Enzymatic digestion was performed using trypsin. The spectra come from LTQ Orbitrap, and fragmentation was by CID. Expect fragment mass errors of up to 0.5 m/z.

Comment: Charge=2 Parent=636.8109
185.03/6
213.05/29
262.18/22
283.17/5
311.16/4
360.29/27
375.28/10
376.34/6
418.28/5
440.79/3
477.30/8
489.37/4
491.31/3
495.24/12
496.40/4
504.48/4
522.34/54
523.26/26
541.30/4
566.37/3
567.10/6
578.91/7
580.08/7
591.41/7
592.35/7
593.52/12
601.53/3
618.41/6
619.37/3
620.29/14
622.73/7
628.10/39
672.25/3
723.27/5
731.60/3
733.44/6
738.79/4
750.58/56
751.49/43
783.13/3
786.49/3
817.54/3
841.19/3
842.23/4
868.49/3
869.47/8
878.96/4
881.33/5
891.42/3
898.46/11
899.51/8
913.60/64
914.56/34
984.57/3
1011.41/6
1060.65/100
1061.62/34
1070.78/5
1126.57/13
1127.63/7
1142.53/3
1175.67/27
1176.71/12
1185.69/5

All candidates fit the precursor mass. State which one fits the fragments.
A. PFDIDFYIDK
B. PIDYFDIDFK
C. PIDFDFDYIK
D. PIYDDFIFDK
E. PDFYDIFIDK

PDFYDIFIDK, option E. b and y ions matched in the spectrum: 8 for A, 5 for B, 2 for C, 8 for D and 14 for E.

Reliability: confident, 99%
Assignments: 262.18 [y2] | 375.28 [y3] | 522.34 [y4] | 750.58 [y6] | 913.60 [y7] | 1060.65 [y8] | 1175.67 [y9] | 213.05 [b2] | 360.29 [b3] | 898.46 [b7] | 1011.41 [b8] | 1126.57 [b9] | 504.48 [y4-H2O] | 618.41 [y5-NH3] | 620.29 [b5-H2O] | 185.03 [a2] | 495.24 [a4] | 628.10 [precursor-H2O^2] | 899.51 [b7+i] | 914.56 [y7+i] | 1061.62 [y8+i] | 1127.63 [b9+i] | 1176.71 [y9+i]